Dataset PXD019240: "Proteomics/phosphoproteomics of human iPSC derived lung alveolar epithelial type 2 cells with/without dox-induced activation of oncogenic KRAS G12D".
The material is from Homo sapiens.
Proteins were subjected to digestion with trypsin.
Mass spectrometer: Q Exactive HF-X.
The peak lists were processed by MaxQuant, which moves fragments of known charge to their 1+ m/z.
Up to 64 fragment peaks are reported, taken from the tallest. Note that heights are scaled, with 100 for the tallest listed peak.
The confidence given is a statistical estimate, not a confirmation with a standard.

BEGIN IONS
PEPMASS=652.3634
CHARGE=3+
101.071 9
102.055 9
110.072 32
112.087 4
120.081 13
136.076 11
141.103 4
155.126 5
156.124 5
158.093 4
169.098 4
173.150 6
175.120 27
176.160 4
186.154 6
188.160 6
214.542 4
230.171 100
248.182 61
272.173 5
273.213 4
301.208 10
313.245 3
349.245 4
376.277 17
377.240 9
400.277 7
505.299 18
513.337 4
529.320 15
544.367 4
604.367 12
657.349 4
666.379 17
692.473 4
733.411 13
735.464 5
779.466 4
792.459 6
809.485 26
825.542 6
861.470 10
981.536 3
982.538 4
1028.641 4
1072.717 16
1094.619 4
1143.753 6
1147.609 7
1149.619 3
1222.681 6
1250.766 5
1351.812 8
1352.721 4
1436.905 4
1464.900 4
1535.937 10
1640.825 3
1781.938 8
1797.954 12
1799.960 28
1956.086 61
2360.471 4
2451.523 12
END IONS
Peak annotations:
- 175.120: y1 +R
- 809.485: y4 +NK[TMT6plex]Y
- 981.536: y6 +GD
- 1094.619: y7 +I
- 1222.681: y8 +Q
- 377.240: b1 +[TMT6plex]-F
- 505.299: b2 +Q
- 604.367: b3 +V
- 733.411: b4 +E
- 861.470: b5 +Q
- 158.093: y1-17
- 792.459: y4-17
- 349.245: a1
- 101.071: imm. Q
- 102.055: imm. E
- 112.087: imm. R-17
- 120.081: imm. F
- 136.076: imm. Y
- 230.171: intact tag
Best candidate: [TMT6plex]-FQVEQIGDNK[TMT6plex]YR
ID confidence: confident, 99%
Chemical formula: C82[13C]8H141N21[15N]2O25
Calculated mass: 1954.0678 Da
Precursor error: +0.3 ppm
Explained intensity: 39%
Cleavages seen: 8 of 11
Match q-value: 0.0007
Source protein: Dystonin (DST, Q03001)
Location: 7295-7306
Species: Homo sapiens
Observed mass: 1954.068 Da
Residues the ladder does not order: G7-D8, N9-Y11